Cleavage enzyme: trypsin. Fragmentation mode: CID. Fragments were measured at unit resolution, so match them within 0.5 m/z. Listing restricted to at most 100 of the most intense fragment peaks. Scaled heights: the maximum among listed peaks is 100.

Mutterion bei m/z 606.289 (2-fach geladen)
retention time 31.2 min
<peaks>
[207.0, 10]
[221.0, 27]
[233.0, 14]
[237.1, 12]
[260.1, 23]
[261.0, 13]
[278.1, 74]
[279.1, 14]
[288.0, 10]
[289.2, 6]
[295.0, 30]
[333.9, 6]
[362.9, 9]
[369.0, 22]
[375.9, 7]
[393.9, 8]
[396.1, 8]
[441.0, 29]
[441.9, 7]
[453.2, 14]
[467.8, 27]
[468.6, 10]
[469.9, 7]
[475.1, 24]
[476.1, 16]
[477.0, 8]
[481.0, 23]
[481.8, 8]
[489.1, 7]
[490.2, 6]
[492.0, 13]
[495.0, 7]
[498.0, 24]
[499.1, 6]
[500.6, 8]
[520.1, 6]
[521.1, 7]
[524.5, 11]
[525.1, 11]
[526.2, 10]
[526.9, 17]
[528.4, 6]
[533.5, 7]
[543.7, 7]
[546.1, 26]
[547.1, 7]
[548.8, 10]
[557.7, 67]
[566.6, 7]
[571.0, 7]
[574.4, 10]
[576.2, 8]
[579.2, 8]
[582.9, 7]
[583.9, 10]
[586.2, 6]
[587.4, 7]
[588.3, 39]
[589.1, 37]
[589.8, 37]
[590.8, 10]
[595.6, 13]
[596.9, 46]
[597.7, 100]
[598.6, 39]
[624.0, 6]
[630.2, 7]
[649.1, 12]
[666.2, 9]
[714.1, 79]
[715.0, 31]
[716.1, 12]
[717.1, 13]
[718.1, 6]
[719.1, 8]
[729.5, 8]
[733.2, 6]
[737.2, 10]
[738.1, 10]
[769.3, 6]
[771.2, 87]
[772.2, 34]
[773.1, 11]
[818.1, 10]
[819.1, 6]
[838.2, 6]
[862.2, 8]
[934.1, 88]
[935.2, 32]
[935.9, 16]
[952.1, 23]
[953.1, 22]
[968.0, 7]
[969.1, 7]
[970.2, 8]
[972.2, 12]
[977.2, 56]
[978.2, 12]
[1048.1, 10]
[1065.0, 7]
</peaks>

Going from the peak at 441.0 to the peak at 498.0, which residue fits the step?
Spacing 57.0 -> glycine (G), residue mass 57.0.

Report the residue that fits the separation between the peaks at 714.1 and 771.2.
The step is 57.1; glycine (G) has residue mass 57.0 and matches it.

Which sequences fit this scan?
YNYGPAGNDIK
Estimated confidence: firm

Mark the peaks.
934.1 -> y9, 771.2 -> y8, 714.1 -> y7, 278.1 -> b2, 596.9 -> precursor-H2O++, 772.2 -> y8 M+1, 935.2 -> y9 M+1, 715.0 -> y7 M+1, 441.0 -> b3, 467.8 -> y9++, 546.1 -> y5, 498.0 -> b4, 481.0 -> b4-NH3, 260.1 -> y2, 952.1 -> b9, 649.1 -> b6-NH3, 666.2 -> b6, 481.8 -> b4-NH3 M+1, 441.9 -> b3 M+1, 547.1 -> y5 M+1, 489.1 -> y4, 499.1 -> b4 M+1

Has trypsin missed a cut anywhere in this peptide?
It has none.

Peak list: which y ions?
y2, y4, y5, y7, y8 and y9.

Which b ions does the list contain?
b2, b3, b4, b6 and b9.